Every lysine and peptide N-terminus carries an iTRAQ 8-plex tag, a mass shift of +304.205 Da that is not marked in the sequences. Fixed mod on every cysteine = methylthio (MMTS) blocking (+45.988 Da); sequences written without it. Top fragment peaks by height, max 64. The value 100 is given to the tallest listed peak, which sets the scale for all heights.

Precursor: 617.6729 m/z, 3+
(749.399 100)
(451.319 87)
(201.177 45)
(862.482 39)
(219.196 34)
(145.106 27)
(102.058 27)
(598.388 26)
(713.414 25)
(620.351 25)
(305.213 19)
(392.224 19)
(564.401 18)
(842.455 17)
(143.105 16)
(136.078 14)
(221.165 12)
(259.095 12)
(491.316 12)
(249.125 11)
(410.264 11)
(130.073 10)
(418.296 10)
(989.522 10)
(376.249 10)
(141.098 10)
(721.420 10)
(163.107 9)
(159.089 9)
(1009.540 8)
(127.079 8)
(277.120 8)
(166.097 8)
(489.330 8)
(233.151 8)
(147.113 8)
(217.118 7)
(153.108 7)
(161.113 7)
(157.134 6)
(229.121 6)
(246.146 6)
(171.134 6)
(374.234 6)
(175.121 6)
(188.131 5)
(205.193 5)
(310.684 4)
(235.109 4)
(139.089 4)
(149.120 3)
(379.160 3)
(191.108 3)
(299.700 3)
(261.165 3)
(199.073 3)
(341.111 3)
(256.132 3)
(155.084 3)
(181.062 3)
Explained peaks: y1 +K at 451.319, y2 +F at 598.388, y2++ at 299.700, y3 +D at 713.414, y4 +E at 842.455, y5 +F at 989.522, b2 +SV at 491.316, b3 +E at 620.351, b4 +E at 749.399, b5 +I at 862.482, b6 +F at 1009.540, internal FE-CO at 249.125, internal EE at 259.095, internal FE at 277.120, whole tag at 305.213
Ranking:
* SVEEIFEDFK (prob. 99%)
Chemical formula: C71[13C]14H131N17[15N]2O26 | Neutral mass: 1849.997 Da | Order not fixed by the main ion series: S1-V2

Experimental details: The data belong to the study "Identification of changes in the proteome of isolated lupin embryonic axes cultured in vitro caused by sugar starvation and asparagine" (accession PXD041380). Species listed for the study: Lupinus albus and Lupinus mutabilis. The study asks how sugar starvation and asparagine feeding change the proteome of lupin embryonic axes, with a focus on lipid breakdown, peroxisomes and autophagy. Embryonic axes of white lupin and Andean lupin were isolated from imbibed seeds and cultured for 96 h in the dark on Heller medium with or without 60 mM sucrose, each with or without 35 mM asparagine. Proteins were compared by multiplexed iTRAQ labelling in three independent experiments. The sample: material: embryonic axes; time: 96 h in vitro culture; medium: Heller medium. Protease: trypsin. Instrument: Q Exactive.